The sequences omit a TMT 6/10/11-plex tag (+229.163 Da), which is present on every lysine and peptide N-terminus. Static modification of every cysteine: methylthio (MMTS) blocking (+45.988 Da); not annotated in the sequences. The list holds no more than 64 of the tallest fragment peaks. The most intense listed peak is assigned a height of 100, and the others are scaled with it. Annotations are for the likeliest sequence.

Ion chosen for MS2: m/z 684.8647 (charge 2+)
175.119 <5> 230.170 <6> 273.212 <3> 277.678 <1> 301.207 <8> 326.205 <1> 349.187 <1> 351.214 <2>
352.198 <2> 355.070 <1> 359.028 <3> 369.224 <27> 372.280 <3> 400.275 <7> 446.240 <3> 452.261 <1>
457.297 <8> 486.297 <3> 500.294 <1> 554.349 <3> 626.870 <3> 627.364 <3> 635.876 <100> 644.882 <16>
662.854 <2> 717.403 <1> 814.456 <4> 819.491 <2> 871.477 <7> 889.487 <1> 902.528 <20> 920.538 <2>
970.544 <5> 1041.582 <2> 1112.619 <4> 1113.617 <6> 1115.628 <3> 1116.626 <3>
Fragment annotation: 175.12 -> y1 +R; 369.22 -> y3 +PP; 301.21 -> b1 +A; 400.28 -> b2 +V; 457.30 -> b3 +G; 554.35 -> b4 +P; 819.49 -> b7 +PPA; 351.21 -> y3-H2O; 352.20 -> y3-NH3; 452.26 -> y4-H3PO4; 717.40 -> y7-H3PO4; 814.46 -> y8-H3PO4; 871.48 -> y9-H3PO4; 970.54 -> y10-H3PO4; 902.53 -> b8-H3PO4; 273.21 -> a1; 372.28 -> a2; 635.88 -> precursor-H3PO4++; 349.19 -> internal GPPP; 230.17 -> tag ion
Top hit: AVGPPPAT[Phospho]PPR, 99%
Calculated mass: 1367.7165 Da | Mass error: -1.2 ppm | Cleavages seen: 7 of 10 | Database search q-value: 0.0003 | Protein: Striated muscle-specific serine/threonine-protein kinase (Speg, Q62407) | Location: 2840-2850 | Neutral mass: 1367.715 Da | Residues the ladder does not order: P5-A7

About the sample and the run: In terms of species, the sample is from Mus musculus. Tissue proteins extracted, trypsin digested, TMT 10-plex labeled and pooled; acetyl-lysine immunoaffinity enrichment, then TiO2 phosphopeptide enrichment of flow-through; 2D nanoLC-MS/MS on Dionex UltiMate 3000 with Orbitrap Fusion Lumos, MS2 quantification. Sample details: strain: C57BL/6J; material: quadriceps muscle; extract: TiO2 phosphopeptide enrichment (acetyl-lysine flow-through); sex: female; mixed groups: young, aged, aged + Corylin, pooled reference. Digestion enzyme: trypsin. The data come from Orbitrap Fusion Lumos.